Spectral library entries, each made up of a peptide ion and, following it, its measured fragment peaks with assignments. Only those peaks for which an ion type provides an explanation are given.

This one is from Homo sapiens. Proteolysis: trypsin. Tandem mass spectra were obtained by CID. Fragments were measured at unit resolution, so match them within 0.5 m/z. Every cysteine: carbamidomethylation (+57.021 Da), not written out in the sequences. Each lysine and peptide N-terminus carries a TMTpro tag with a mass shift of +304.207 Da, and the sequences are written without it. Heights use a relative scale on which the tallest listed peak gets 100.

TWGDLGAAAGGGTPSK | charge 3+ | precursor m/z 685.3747
318.3 9% [y3++]
451.3 15% [y1+]
538.3 12% [y2+]
538.7 26% [b8++]
574.3 19% [b9++ or b2-H2O+]
602.8 15% [b10++]
631.3 16% [b11++ or b3-H2O+]
635.4 100% [y3+]
636.3 20% [y3+ isotope]
659.8 18% [b12++]
701.4 10% [b13-H2O++]
710.3 60% [b13++]
775.4 6% [y5-H2O+]
793.4 8% [y5+]
832.4 10% [y6-H2O+]
889.5 17% [y7-H2O+]
1005.5 8% [b7+]
1076.5 10% [b8+]
1147.5 12% [b9+]
1204.6 7% [b10+]
Match probability: 0.99

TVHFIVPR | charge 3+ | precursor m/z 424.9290
272.2 7% [y2+]
316.2 4% [y5++]
321.7 100% [b3++]
371.2 24% [y3+]
372.2 4% [y3+ isotope]
384.7 18% [y6++]
395.2 40% [b4++]
406.2 6% [b1+]
418.8 9% [precursor-H2O+++]
451.7 8% [b5++]
484.3 68% [y4+]
485.3 15% [y4+ isotope]
487.3 9% [b2-H2O+]
501.3 4% [b6++]
505.3 84% [b2+]
506.3 13% [b2+ isotope]
631.4 80% [y5+]
632.4 27% [y5+ isotope]
642.4 19% [b3+]
643.3 4% [b3+ isotope]
Match probability: 0.99

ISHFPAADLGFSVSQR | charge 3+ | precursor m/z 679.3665
321.6 23% [b3++]
390.3 20% [y3+ or a1+]
395.2 35% [b4++]
418.2 14% [b1+]
479.3 16% [b6++]
489.3 19% [y4+]
514.8 14% [b7++]
572.2 48% [b8++]
576.3 23% [y5+]
624.3 79% [y12++]
628.8 31% [b9++]
642.4 52% [b3+]
643.3 20% [b3+ isotope]
657.3 17% [b10++]
698.3 17% [y13++]
723.3 19% [y6+]
731.4 18% [b11++]
774.9 14% [b12++]
780.4 63% [y7+]
781.3 28% [y7+ isotope]
789.4 100% [b4+]
790.4 46% [b4+ isotope]
893.5 30% [y8+]
894.5 17% [y8+ isotope]
1008.5 21% [y9+]
1009.5 15% [y9+ isotope]
1079.5 14% [y10+]
1247.6 37% [y12+]
Match probability: 0.99

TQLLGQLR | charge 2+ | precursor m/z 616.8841
406.2 19% [b1+]
456.2 17% [y4-NH3+]
473.2 24% [y4+]
534.3 19% [b2+]
586.3 23% [y5+]
607.8 100% [precursor-H2O++]
647.4 59% [b3+]
699.3 14% [y6+]
760.4 60% [b4+]
761.4 12% [b4+ isotope]
817.5 17% [b5+]
827.4 25% [y7+]
928.5 16% [b6-NH3+]
945.5 33% [b6+]
1058.6 33% [b7+]
1059.5 18% [b7+ isotope]
Match probability: 0.99

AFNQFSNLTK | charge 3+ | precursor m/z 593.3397
376.2 2% [b1+]
451.3 42% [y1+]
452.3 11% [y1+ isotope]
456.7 10% [b5++]
552.4 83% [y2+]
553.4 27% [y2+ isotope]
587.5 16% [precursor-H2O+++]
614.3 100% [b8++]
664.8 31% [b9++]
765.4 9% [b4+]
766.4 5% [b4+ isotope]
779.5 2% [y4+]
866.5 2% [y5+]
912.5 4% [b5+]
999.4 2% [b6+]
Match probability: 0.99

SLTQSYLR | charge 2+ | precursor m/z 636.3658
271.1 12% [y2-NH3+]
392.2 23% [b1+]
451.3 26% [y3+]
505.3 17% [b2+]
538.2 15% [y4+]
606.3 18% [b3+]
627.3 100% [precursor-H2O++]
734.4 24% [b4+]
767.3 19% [y6+]
803.4 29% [b5-H2O+]
821.5 32% [b5+]
880.4 33% [y7+]
966.5 15% [b6-H2O+]
967.5 19% [b6-NH3+]
984.5 36% [b6+]
985.5 16% [b6+ isotope]
1097.6 40% [b7+]
1098.6 24% [b7+ isotope]
Match probability: 0.99